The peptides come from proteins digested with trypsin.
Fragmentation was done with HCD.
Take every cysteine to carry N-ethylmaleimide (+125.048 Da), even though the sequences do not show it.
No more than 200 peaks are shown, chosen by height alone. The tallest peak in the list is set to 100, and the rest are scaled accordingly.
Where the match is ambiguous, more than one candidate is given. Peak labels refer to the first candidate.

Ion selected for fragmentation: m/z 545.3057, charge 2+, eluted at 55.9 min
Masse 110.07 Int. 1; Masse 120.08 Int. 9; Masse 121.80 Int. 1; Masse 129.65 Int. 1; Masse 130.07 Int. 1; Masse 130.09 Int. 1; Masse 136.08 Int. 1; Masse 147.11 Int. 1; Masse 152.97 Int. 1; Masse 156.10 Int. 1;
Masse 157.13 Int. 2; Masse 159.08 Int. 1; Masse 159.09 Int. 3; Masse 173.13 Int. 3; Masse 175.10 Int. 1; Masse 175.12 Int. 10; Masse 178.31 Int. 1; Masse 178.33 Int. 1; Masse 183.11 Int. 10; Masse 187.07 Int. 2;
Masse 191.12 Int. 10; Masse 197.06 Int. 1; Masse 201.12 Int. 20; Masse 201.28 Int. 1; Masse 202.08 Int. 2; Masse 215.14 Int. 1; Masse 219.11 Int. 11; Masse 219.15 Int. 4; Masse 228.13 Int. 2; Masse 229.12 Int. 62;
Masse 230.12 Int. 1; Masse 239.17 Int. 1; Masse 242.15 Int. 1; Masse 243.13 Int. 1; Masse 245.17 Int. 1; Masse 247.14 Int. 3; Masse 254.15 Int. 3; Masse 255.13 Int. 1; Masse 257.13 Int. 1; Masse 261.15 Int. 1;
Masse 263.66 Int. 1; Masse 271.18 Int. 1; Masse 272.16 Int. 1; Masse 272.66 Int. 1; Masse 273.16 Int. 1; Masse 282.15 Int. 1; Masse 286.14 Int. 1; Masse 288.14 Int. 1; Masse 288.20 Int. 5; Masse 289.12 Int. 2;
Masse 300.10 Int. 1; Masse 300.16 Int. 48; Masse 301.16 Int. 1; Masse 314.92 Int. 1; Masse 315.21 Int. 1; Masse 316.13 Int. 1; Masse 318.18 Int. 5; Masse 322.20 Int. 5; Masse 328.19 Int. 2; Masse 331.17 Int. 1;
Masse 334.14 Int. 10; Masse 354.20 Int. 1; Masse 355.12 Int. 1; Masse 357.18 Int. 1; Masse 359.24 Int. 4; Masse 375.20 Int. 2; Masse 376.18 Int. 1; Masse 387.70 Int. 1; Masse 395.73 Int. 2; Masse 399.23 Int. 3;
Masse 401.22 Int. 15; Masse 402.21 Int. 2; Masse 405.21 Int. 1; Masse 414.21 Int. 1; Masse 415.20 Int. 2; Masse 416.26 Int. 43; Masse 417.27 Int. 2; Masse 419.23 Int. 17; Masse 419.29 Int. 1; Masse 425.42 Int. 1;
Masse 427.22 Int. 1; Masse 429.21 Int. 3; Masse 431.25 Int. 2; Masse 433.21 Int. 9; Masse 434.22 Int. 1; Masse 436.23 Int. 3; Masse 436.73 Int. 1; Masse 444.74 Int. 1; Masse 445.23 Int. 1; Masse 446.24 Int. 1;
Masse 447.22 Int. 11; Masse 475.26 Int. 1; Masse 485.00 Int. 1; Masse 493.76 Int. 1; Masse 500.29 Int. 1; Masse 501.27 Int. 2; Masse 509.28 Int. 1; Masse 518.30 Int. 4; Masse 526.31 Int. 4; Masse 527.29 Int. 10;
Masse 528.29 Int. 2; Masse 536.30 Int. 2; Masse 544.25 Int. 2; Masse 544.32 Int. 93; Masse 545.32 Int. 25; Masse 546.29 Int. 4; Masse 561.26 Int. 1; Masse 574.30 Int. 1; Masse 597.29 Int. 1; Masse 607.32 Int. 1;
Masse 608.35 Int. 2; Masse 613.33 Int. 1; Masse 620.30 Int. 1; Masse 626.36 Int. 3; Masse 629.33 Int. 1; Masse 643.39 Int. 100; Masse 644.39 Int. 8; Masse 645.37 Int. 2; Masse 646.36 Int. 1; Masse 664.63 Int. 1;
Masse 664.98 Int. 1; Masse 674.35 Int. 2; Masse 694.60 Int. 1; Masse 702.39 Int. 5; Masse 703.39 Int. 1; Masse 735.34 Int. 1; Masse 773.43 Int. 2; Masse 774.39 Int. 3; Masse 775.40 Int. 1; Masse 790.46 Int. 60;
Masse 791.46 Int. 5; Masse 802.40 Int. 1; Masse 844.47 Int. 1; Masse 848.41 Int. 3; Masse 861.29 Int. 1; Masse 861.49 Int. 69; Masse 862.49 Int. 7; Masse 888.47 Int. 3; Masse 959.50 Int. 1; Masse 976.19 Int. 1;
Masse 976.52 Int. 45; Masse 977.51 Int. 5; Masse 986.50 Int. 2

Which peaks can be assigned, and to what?
  120.08 imm(F)
  159.08 int(DA-CO)
  175.12 y(1)
  187.07 int(DA)
  191.12 int(AF-CO)
  201.12 a(2)
  219.11 int(AF)
  219.15 int(FV-CO)
  228.13 int(VQ)
  229.12 b(2)
  230.12 b(2) 13C
  242.15 int(GAL)
  247.14 int(FV)
  257.13 int(QGA)
  271.18 y(2)-NH3
  272.16 a(3)
  282.15 b(3)-H2O
  288.20 y(2)
  300.16 b(3)
  301.16 b(3) 13C
  318.18 int(AFV)
  322.20 y(6) 2+
  334.14 int(DAF)
  359.24 y(3)
  375.20 int(FVQ)
  395.73 y(7) 2+
  416.26 y(4)
  417.27 y(4) 13C
  419.23 a(4)
  429.21 b(4)-H2O
  431.25 y(8) 2+
  433.21 int(DAFV)
  446.24 int(AFVQ)
  447.22 b(4)
  527.29 y(5)-NH3
  528.29 b(5)-H2O
  536.30 precursor-H2O 2+
  626.36 y(6)-NH3
  643.39 y(6)
  644.39 y(6) 13C
  674.35 b(6)
  773.43 y(7)-NH3
  790.46 y(7)
  791.46 y(7) 13C
  802.40 b(8)
  844.47 y(8)-NH3
  861.49 y(8)
  862.49 y(8) 13C
  959.50 y(9)-NH3
  976.52 y(9)
  977.51 y(9) 13C

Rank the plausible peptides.
LDAFVQGALR
Match confidence: 99%

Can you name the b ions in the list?
b2, b3, b4, b6 and b8.

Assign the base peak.
m/z 643.39, ion y(6), the last 6 residues (VQGALR), charge 1+.